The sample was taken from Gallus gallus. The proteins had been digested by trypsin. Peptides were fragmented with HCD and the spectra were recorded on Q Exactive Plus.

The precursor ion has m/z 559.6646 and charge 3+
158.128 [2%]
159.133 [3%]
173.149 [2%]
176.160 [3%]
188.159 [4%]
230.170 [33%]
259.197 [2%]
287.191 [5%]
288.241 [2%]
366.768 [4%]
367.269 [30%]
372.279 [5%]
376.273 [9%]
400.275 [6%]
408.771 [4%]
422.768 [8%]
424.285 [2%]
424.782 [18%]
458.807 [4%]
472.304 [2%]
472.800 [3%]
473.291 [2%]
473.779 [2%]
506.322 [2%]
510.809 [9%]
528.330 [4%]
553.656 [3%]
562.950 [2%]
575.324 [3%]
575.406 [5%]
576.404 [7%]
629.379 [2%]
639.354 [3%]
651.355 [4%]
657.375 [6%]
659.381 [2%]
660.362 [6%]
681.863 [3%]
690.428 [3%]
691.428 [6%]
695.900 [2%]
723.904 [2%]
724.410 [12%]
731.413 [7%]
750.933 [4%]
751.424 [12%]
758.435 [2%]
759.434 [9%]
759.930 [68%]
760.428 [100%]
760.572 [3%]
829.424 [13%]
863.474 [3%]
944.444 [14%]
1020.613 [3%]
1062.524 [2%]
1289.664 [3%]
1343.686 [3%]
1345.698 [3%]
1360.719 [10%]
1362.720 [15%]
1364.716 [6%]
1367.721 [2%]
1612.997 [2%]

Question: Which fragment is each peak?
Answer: y1 +K[+229.1629] at 376.27; y2 2+ +K[+229.1629] at 367.27; y3 2+ +D at 424.78; y5 +GD at 1020.61; y5 2+ at 510.81; y6 2+ +E at 575.32; y7 2+ +Q at 639.35; y8 2+ +L at 695.90; b1 +[+229.1629]-G at 287.19; b2 +L at 400.28; b3 +Q at 528.33; b4 +E at 657.38; b6 +GD at 829.42; b7 +D at 944.44; b8 2+ +K[+229.1629] at 651.36; y4-H2O 2+ at 473.29; y4-NH3 2+ at 473.78; a1 at 259.20; a2 at 372.28; a4 at 629.38; parent-H2O 3+ at 553.66; tag ion at 230.17

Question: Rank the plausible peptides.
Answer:
#1 [+229.1629]-GLQEGDDK[+229.1629]K[+229.1629] 99%

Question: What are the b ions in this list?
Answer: b1, b2, b3, b4, b6, b7 and b8.

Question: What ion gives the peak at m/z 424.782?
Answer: It is y3 2+ at m/z 424.782: the last 3 residues (DKK), charge 2+.

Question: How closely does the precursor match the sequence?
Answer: Calculated m/z 559.6644 implies an error of +0.4 ppm.